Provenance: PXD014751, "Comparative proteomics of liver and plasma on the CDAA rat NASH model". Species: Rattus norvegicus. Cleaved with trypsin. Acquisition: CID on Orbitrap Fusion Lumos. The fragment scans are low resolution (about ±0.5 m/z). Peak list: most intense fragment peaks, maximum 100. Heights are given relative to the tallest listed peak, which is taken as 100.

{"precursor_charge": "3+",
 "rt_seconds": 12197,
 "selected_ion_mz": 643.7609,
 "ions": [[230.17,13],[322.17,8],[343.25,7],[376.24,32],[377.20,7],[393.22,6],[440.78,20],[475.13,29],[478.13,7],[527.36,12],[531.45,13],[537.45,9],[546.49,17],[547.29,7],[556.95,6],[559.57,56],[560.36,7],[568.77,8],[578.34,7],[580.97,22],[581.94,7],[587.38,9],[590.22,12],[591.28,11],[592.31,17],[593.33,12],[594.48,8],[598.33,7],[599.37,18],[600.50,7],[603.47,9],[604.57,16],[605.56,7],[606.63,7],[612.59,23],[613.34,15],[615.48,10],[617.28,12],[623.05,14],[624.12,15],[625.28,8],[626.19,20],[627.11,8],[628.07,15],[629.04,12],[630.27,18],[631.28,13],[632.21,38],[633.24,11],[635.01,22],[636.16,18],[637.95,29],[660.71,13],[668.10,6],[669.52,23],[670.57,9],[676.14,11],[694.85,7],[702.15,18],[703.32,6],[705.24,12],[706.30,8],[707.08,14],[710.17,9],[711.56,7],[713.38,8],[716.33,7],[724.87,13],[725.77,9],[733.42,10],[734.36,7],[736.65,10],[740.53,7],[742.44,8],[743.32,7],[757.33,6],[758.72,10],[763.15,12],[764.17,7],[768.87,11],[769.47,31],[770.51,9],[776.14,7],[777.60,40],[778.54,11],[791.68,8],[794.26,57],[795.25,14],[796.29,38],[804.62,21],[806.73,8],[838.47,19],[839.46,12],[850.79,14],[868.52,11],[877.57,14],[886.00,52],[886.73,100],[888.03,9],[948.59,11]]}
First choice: (+229.16)-IALLEVLSQK(+229.16)K(+229.16)
Assignment confidence: 0.99
Modifications: a TMT 6/10/11-plex tag on the N-terminus, a TMT 6/10/11-plex tag on K10 and a TMT 6/10/11-plex tag on K11
Elemental formula: C81[13C]12H164N17[15N]3O22
Calculated mass: 1928.2643 Da
Error: -1.8 ppm
Explained intensity: 21%
Bond coverage: 8 of 10
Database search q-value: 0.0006
Taxon: Rattus norvegicus
Neutral mass: 1928.261 Da
Residues whose order the peaks leave open: L4-E5, S8-Q9
Interpreted peaks: 343.25 (b1) | 376.24 (y1) | 377.20 (y1 isotope) | 527.36 (b3) | 531.45 (y5^2) | 580.97 (y6^2) | 637.95 (precursor-H2O^3) | 702.15 (y8^2) | 733.42 (y2) | 758.72 (y9^2) | 769.47 (b5) | 770.51 (b5 isotope) | 777.60 (b10^2) | 794.26 (y10^2) | 868.52 (b6) | 948.59 (y4)